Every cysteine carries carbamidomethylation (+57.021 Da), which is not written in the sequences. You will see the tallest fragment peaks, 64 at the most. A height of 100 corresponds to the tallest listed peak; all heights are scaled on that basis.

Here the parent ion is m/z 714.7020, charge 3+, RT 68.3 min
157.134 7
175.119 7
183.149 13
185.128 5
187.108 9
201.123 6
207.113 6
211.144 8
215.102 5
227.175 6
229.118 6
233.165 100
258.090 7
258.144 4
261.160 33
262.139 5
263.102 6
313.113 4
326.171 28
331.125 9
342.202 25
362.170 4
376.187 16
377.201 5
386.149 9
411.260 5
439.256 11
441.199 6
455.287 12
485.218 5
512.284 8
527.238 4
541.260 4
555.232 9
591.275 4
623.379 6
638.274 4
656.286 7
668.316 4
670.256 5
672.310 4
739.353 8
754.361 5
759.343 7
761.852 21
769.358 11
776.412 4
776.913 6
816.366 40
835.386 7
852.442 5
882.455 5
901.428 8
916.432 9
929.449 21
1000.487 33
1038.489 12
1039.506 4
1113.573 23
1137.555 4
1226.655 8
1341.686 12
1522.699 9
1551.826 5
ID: FLAGSDPIDILAIGSCHIDK
Probability: 0.99
Formula: C95H152N24O30S
Precursor mass error: +0.7 ppm
Cleavages seen: 12 of 19
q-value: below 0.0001
Source protein: Myo-inositol 2-dehydrogenase putative (PHATR_3639, B5Y3B2)
Location: 192-211
Protein's organism: Phaeodactylum tricornutum
Neutral mass: 2141.084 Da
Order taken from the database: F1-L2, A3-D6, P7-I8, H17-I18, D19-K20
Annotation: 157.134 (internal LA-CO); 183.149 (internal PI-CO); 185.128 (internal LA); 201.123 (internal ID-CO); 211.144 (internal PI); 227.175 (internal IL); 229.118 (internal ID); 233.165 (a2); 258.144 (internal IGS); 261.160 (b2); 262.139 (y2); 326.171 (internal DPI); 331.125 (internal AGSD); 342.202 (internal IDI); 439.256 (internal PIDI); 441.199 (internal DPID); 455.287 (internal IDIL); 512.284 (y4); 591.275 (b6); 623.379 (internal PIDILA); 672.310 (y5); 759.343 (y6); 776.412 (y14^2); 776.913 (y14^2 M+1); 816.366 (y7); 916.432 (b9); 929.449 (y8); 1000.487 (y9); 1113.573 (y10); 1226.655 (y11); 1341.686 (y12); 1551.826 (y14)
Probably mixed in: LFDVFPCQVHFFTETEK, 3+, precursor 715.35. Ions: 376.187 (b3); 377.201 (y3); 754.361 (y6); 901.428 (y7); 1038.489 (y8); 1137.555 (y9); 1522.699 (y12)

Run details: Sample: Phaeodactylum tricornutum. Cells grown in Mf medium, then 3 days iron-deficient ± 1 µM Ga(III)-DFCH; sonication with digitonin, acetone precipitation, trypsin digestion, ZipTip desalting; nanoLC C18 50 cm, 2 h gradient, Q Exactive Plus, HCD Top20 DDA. Sample conditions: material: cells. Digested with trypsin. Mass spectrometer used: Q Exactive Plus.